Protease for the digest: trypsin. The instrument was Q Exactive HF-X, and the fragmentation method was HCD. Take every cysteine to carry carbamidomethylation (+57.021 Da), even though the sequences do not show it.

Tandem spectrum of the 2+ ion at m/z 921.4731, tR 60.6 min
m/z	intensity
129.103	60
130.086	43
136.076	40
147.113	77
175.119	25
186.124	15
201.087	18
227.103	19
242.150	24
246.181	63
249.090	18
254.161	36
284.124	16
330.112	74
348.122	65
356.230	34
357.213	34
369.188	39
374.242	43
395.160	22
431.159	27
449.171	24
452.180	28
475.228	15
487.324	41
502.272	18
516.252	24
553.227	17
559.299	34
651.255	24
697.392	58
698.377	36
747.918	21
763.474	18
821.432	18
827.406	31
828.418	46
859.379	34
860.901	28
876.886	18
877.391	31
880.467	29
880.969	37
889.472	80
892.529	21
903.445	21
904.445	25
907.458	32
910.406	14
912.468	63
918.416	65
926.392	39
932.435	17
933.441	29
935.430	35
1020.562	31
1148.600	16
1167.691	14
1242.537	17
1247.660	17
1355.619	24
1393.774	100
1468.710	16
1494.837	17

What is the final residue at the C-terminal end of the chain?
Lysine (K).

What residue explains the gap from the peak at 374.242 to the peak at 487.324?
The match is leucine or isoleucine (L/I): gap 113.082, residue mass 113.084.

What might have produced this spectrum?
1) EAM(+15.99)TPEFKEYIIQVK | very strong, 99%

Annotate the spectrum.
129.103	y1-18
130.086	y1-17
136.076	imm(Y)
147.113	y1
201.087	b2
227.103	int PE
242.150	int IQ
246.181	y2
249.090	int M(+15.99)T
284.124	b3-64
330.112	b3-18
348.122	b3
356.230	y3-18
357.213	y3-17
374.242	y3
431.159	b4-18
449.171	b4
487.324	y4
697.392	y11(2+)
747.918	y12(2+)
763.474	y6
821.432	y13(2+)
889.472	parent-64(2+)
912.468	parent-18(2+)
1242.537	b10
1355.619	b11
1393.774	y11
1468.710	b12

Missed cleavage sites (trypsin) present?
1 missed, following K8.

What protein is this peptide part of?
Serine hydroxymethyltransferase (SHMT2, D8LFD6), residues 302 to 316.

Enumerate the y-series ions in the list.
y1, y2, y3, y4, y6, y11, y12 and y13.

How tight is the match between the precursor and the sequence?
Computed m/z 921.4713, giving +1.9 ppm error.